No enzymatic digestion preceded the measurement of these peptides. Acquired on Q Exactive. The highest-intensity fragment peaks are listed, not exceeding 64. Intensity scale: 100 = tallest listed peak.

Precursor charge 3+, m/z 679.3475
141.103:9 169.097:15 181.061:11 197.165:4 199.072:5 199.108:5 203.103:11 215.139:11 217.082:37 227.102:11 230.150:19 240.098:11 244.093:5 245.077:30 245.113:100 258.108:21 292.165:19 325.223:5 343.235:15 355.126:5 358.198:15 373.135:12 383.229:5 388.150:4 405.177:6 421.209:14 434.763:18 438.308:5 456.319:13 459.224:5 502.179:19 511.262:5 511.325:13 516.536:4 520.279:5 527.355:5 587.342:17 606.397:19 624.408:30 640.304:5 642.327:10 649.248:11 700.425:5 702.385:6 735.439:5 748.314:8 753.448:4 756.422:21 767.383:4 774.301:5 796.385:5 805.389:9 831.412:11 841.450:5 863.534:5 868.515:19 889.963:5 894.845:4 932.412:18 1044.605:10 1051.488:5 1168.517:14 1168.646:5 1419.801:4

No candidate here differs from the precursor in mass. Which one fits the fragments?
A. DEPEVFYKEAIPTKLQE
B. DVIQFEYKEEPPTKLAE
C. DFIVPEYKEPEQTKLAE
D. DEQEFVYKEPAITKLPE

D (DEQEFVYKEPAITKLPE). The counts of b and y ions that match are 2 for A, 0 for B, 0 for C and 12 for D.

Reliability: 99%
Annotated peaks: {"245.113": "y2", "217.082": "a2", "624.408": "int(PAITKL)", "245.077": "b2", "258.108": "int(EQ)", "230.150": "int(TK)", "502.179": "b4", "292.165": "int(YK)", "868.515": "y8", "434.763": "y8²⁺", "587.342": "y5", "169.097": "int(PA)", "358.198": "y3", "343.235": "int(ITK)", "1168.517": "b9", "421.209": "int(YKE)", "511.325": "int(PAITK)", "456.319": "int(ITKL)", "373.135": "b3", "215.139": "int(IT)", "831.412": "b14-NH3²⁺", "649.248": "b5", "240.098": "int(EQ-H2O)", "227.102": "y2-H2O", "141.103": "int(PA-CO)", "748.314": "b6", "405.177": "int(QEF)", "700.425": "y6", "383.229": "int(PAIT)", "520.279": "int(VYKE)", "355.126": "b3-H2O", "325.223": "int(ITK-H2O)", "753.448": "y7-H2O"}